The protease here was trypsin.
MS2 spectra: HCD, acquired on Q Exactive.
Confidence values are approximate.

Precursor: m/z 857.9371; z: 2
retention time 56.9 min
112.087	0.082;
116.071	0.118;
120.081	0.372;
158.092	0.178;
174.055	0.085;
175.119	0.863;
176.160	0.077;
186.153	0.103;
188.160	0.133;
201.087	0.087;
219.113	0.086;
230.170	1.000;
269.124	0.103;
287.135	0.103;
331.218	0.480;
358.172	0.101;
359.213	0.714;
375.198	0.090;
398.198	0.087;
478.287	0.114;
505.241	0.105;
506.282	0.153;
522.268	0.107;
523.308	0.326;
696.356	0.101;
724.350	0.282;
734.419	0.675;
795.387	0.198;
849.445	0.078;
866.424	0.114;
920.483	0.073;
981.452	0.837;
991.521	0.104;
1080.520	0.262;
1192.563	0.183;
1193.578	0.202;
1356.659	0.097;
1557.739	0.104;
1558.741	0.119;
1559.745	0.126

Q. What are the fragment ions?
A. y1 +R (175.119), y3 +AE (375.198), y4 +F (522.268), y6 +VI (734.419), y7 +D (849.445), y8 +A (920.483), y9 +A (991.521), y11 +FW(diox) (1356.659), b1 +(tmt)-E (359.213), b2 +F (506.282), b3 +W(diox) (724.350), b4 +A (795.387), b5 +A (866.424), b6 +D (981.452), b7 +V (1080.520), y1-NH3 (158.092), y2-NH3 (287.135), y3-NH3 (358.172), y4-NH3 (505.241), y10-NH3 (1192.563), a1 (331.218), a2 (478.287), a3 (696.356), int. AE (201.087), int. FA (219.113), immonium R-NH3 (112.087), immonium F (120.081), cleaved tag (230.170)

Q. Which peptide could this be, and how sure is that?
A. (tmt)-EFW(diox)AADVIFAER
Probability correct: 0.90

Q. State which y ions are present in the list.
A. y1, y3, y4, y6, y7, y8, y9 and y11.

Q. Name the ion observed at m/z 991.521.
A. m/z 991.521: y9, the last 9 residues (AADVIFAER), charge 1+.